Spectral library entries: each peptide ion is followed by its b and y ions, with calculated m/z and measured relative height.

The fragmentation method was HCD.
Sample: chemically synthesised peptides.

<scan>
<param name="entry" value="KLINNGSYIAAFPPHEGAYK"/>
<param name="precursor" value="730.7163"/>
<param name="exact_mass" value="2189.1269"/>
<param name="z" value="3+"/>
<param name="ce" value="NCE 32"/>
<mz>147.113 310.176 352.672 449.725 502.282 537.801 567.277 704.336 727.410 801.389 890.473 898.442 1003.557 1045.510 1116.547 1145.631 1187.584</mz>
<intensity>32 11 7 60 11 7 8 23 10 44 38 100 21 20 13 28 8</intensity>
<assignment>"y1" "y2" "y6 2+" "y8 2+" "b9 2+" "b10 2+" "y5" "y6" "b7" "y7" "b8" "y8" "b9" "y9" "y10" "b11" "y11"</assignment>
</scan>

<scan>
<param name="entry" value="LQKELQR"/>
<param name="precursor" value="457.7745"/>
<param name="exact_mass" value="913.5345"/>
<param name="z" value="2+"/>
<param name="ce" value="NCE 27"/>
<mz>175.119 242.150 303.178 337.203 401.233 416.262 499.287 545.304 673.399 801.458</mz>
<intensity>12 34 5 19 16 12 1 33 100 6</intensity>
<assignment>"y1" "b2" "y2" "y5 2+" "y6 2+" "y3" "b4" "y4" "y5" "y6"</assignment>
</scan>

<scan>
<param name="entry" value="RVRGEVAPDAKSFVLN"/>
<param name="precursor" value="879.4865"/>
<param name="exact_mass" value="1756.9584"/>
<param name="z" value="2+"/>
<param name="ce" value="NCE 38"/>
<mz>133.061 246.145 412.278 490.767 526.286 590.333 598.342 633.849 707.383 756.918 768.448 813.460 980.527 1051.564</mz>
<intensity>8 14 6 100 8 30 5 9 18 28 7 14 16 20</intensity>
<assignment>"y1" "y2" "b3" "b9 2+" "b10 2+" "b11 2+" "b5" "b12 2+" "b13 2+" "b14 2+" "b7" "b15 2+" "b9" "b10"</assignment>
</scan>

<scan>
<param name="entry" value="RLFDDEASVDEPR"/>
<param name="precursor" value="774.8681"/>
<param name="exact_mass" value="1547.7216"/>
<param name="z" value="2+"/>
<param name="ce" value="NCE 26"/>
<mz>175.119 272.172 401.214 417.261 532.288 647.315 773.379 776.357 847.394 902.421 1017.448 1033.495 1132.475 1148.522 1277.564 1392.628</mz>
<intensity>2 100 55 1 35 27 7 6 1 25 35 3 2 59 62 6</intensity>
<assignment>"y1" "y2" "y3" "b3" "b4" "b5" "y7" "b6" "b7" "y8" "y9" "b9" "y10" "b10" "b11" "y12"</assignment>
</scan>

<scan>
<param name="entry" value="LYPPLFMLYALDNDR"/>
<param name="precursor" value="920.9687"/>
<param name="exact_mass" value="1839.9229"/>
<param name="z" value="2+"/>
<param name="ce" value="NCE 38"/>
<mz>175.119 277.155 290.146 404.189 519.216 632.300 703.337 866.400 979.484 1110.525 1257.593 1467.730</mz>
<intensity>100 10 11 93 8 8 39 62 31 34 30 15</intensity>
<assignment>"y1" "b2" "y2" "y3" "y4" "y5" "y6" "y7" "y8" "y9" "y10" "y12"</assignment>
</scan>

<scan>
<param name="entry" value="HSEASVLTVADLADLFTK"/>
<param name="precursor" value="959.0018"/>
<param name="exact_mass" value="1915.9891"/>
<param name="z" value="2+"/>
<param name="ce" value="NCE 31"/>
<mz>147.113 225.098 248.160 354.141 395.229 425.178 462.743 508.313 512.210 555.775 611.278 612.317 623.340 647.836 694.377 705.349 724.362 807.461 825.410 890.472 922.488 924.479 993.525 995.516 1092.594 1110.543 1193.641 1223.627 1294.664 1306.725 1405.794 1409.691 1492.826 1522.775 1563.863 1669.843 1692.905 1779.938</mz>
<intensity>27 100 48 32 50 44 10 45 29 12 46 11 28 9 40 3 49 38 23 38 20 21 51 16 34 34 64 8 7 66 17 24 23 13 18 6 18 16</intensity>
<assignment>"y1" "b2" "y2" "b3" "y3" "b4" "b9 2+" "y4" "b5" "b11 2+" "b6" "b12 2+" "y5" "b13 2+" "y6" "b14 2+" "b7" "y7" "b8" "y17 2+" "y8" "b9" "y9" "b10" "y10" "b11" "y11" "b12" "b13" "y12" "y13" "b14" "y14" "b15" "y15" "b16" "y16" "y17"</assignment>
</scan>

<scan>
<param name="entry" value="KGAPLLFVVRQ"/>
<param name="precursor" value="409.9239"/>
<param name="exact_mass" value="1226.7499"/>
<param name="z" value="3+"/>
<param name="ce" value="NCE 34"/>
<mz>147.076 186.124 201.627 251.161 257.161 290.694 303.178 324.695 354.214 402.246 467.298 501.314 541.348 580.382 648.383 727.450 761.467 826.519 874.551</mz>
<intensity>9 2 1 3 31 1 17 2 20 100 98 97 1 49 83 10 8 1 1</intensity>
<assignment>"y1" "b2" "y3 2+" "y4 2+" "b3" "b6 2+" "y2" "y5 2+" "b4" "y3" "b5" "y4" "b10 2+" "b6" "y5" "b7" "y6" "b8" "y7"</assignment>
</scan>

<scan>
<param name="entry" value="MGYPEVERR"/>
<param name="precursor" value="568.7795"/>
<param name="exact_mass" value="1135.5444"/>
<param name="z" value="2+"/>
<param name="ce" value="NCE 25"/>
<mz>175.119 189.069 280.169 331.220 352.133 393.217 474.749 503.259 559.331 578.228 677.296 688.374 785.426 806.339 962.440</mz>
<intensity>38 13 6 87 29 100 30 15 14 9 4 4 29 40 17</intensity>
<assignment>"y1" "b2" "y4 2+" "y2" "b3" "y6 2+" "y7 2+" "y8 2+" "y4" "b5" "b6" "y5" "y6" "b7" "b8"</assignment>
</scan>

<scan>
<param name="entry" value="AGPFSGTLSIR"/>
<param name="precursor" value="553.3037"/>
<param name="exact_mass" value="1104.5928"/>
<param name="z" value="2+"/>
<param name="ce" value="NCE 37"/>
<mz>129.066 175.119 226.119 288.203 373.187 375.235 460.219 488.319 489.274 589.367 646.388 733.420 880.489 977.541 1034.563</mz>
<intensity>2 10 8 2 1 5 1 6 7 8 47 100 50 4 1</intensity>
<assignment>"b2" "y1" "b3" "y2" "b4" "y3" "b5" "y4" "y9 2+" "y5" "y6" "y7" "y8" "y9" "y10"</assignment>
</scan>

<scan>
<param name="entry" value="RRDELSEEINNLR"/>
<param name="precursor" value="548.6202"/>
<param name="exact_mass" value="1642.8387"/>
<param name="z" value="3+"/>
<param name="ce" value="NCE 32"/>
<mz>157.108 175.119 214.622 258.648 279.143 288.203 313.210 315.190 335.685 379.201 402.246 428.236 443.723 444.233 487.749 508.244 516.289 564.786 621.807 629.373 678.829 735.371 744.376 758.416 887.458 974.490 1015.480 1087.574 1216.617 1331.644</mz>
<intensity>7 40 100 1 58 7 1 3 11 14 10 3 33 12 2 64 49 19 30 38 52 12 7 29 10 15 1 10 15 1</intensity>
<assignment>"b2 2+" "y1" "b3 2+" "y4 2+" "b4 2+" "y2" "b2" "y5 2+" "b5 2+" "b6 2+" "y3" "b3" "b7 2+" "y7 2+" "y8 2+" "b8 2+" "y4" "b9 2+" "b10 2+" "y5" "b11 2+" "b12 2+" "y12 2+" "y6" "y7" "y8" "b8" "y9" "y10" "y11"</assignment>
</scan>

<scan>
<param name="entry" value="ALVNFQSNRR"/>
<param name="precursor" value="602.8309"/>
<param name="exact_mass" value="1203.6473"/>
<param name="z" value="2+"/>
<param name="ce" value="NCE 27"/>
<mz>175.119 185.128 284.197 330.680 331.220 398.240 404.215 461.236 510.770 532.295 545.308 567.312 660.354 673.367 807.422 921.465 1020.533 1030.543</mz>
<intensity>81 100 27 5 5 10 14 24 50 10 16 16 14 5 9 14 5 33</intensity>
<assignment>"y1" "b2" "b3" "y5 2+" "y2" "b4" "y6 2+" "y7 2+" "y8 2+" "y4" "b5" "y9 2+" "y5" "b6" "y6" "y7" "y8" "b9"</assignment>
</scan>

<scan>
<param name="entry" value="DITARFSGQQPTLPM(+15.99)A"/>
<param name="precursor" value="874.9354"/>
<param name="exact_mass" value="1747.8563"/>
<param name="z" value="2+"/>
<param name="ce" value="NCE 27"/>
<mz>229.118 237.090 334.143 447.227 552.775 557.304 601.302 645.328 651.826 704.373 708.367 773.386 791.405 817.422 830.412 848.426 958.466 976.485 1104.543 1302.644 1415.728</mz>
<intensity>1 4 100 6 3 1 1 14 1 1 1 2 2 1 1 1 1 6 19 3 26</intensity>
<assignment>"b2" "y2" "y3" "y4" "b10 2+" "b5" "b11 2+" "y6" "b12 2+" "b6" "b13 2+" "y7" "b7" "y15 2+" "b15 2+" "b8" "y9" "b9" "b10" "b12" "b13"</assignment>
</scan>

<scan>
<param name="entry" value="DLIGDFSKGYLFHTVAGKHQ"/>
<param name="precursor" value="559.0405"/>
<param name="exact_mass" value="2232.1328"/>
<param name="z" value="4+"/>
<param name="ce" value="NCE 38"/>
<mz>147.076 229.118 284.135 342.202 370.706 412.230 439.236 469.252 512.770 532.268 540.289 569.312 573.970 588.970 612.313 631.320 639.357 650.844 669.015 679.354 696.362 740.405 743.402 786.918 860.452 877.464 946.476 1024.532 1137.616</mz>
<intensity>57 70 100 2 1 12 16 17 4 2 31 4 8 4 8 28 30 3 10 21 11 38 10 11 13 13 11 4 2</intensity>
<assignment>"y1" "b2" "y2" "b3" "y7 2+" "y3" "y8 2+" "y4" "y9 2+" "b14 3+" "y5" "y10 2+" "y15 3+" "b16 3+" "y16 3+" "y17 3+" "y6" "y11 2+" "y18 3+" "y12 2+" "b19 3+" "y7" "y13 2+" "y14 2+" "y15 2+" "y8" "y17 2+" "y9" "y10"</assignment>
</scan>

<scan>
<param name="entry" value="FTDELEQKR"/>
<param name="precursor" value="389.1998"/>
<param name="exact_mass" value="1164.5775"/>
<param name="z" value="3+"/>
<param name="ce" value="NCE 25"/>
<mz>175.119 216.140 249.123 280.661 303.214 337.203 364.150 401.725 431.272 459.238 493.193 509.762 560.315 606.277 673.399 802.442 917.469</mz>
<intensity>8 1 7 1 4 14 1 20 13 69 1 100 21 1 14 6 2</intensity>
<assignment>"y1" "y3 2+" "b2" "y4 2+" "y2" "y5 2+" "b3" "y6 2+" "y3" "y7 2+" "b4" "y8 2+" "y4" "b5" "y5" "y6" "y7"</assignment>
</scan>